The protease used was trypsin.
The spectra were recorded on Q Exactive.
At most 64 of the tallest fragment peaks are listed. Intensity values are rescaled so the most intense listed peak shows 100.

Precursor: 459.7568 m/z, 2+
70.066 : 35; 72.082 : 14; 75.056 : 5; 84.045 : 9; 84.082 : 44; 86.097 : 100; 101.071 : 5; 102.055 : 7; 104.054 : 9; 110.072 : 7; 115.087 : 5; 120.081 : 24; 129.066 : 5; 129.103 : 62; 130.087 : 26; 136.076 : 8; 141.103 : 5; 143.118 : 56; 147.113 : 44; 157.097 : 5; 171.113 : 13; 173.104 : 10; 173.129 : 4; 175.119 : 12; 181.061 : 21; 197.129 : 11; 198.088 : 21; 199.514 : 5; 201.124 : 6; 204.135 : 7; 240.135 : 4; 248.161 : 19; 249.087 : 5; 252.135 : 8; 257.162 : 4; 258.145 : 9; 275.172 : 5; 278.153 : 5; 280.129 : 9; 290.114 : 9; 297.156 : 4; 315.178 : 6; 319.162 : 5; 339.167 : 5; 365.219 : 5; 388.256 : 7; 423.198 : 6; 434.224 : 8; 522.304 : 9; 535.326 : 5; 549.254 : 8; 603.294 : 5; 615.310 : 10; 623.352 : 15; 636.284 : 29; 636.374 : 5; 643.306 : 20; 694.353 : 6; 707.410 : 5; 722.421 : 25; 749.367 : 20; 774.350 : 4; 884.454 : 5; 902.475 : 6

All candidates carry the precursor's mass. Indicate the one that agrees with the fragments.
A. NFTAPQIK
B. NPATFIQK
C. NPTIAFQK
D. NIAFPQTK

NPATFIQK, choice B. Matched b and y fragment ions: 2 for A, 6 for B, 3 for C and 2 for D.

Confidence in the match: confident, 99%
Ions assigned:
m/z 70.066: imm. P
m/z 84.045: imm. Q-NH3
m/z 84.082: imm. K-NH3
m/z 86.097: imm. L/I
m/z 101.071: imm. Q
m/z 120.081: imm. F
m/z 129.103: y1-H2O
m/z 130.087: y1-NH3
m/z 147.113: y1
m/z 257.162: y2-H2O
m/z 258.145: y2-NH3
m/z 275.172: y2
m/z 388.256: y3
m/z 535.326: y4
m/z 636.374: y5
m/z 707.410: y6